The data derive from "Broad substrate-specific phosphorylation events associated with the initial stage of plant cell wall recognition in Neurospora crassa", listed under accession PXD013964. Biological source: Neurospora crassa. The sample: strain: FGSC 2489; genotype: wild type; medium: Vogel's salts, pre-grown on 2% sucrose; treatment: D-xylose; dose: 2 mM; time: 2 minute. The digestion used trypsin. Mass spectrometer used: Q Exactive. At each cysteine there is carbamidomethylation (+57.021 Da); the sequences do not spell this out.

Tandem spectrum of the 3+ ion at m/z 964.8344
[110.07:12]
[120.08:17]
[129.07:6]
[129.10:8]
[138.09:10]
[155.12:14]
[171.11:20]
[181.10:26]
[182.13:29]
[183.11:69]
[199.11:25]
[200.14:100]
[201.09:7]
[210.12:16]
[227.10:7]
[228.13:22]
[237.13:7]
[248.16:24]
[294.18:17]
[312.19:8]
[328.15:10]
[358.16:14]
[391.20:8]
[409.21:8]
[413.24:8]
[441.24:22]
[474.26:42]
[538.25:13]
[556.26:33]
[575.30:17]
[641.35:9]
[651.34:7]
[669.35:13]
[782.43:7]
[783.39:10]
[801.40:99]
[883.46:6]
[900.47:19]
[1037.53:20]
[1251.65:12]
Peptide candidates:
#1 QVPTLEDLLAEADFVTLHVPETPETK - 90%
Molecular formula: C130H206N30O44; Calculated mass: 2891.4804 Da; Share of listed intensity explained: 79%; Bond coverage: 9 of 25; Organism: Neurospora crassa; Neutral mass: 2891.481 Da; Residues whose order the peaks leave open: Q1-V2, P3-D7, L8-V15, T16-L17, P20-E21, P23-E24, T25-K26
Fragment ions: y2 248.16 | y4 474.26 | y5 575.30 | y7 801.40 | y8 900.47 | y9 1037.53 | y11 1251.65 | b2 228.13 | b7 783.39 | y1-H2O 129.10 | b2-H2O 210.12 | b4-NH3 409.21 | b6-NH3 651.34 | a2 200.14 | int(PT-CO) 171.11 | int(PT-H2O) 181.10 | int(PT) 199.11 | int(AE) 201.09 | int(PE) 227.10 | int(HV) 237.13 | int(PTL-H2O) 294.18 | int(PTL) 312.19 | int(PET) 328.15 | int(LED) 358.16 | int(DLLA) 413.24 | int(PTLE) 441.24 | int(PTLED) 556.26 | int(PTLEDL) 669.35 | imm H 110.07 | imm F 120.08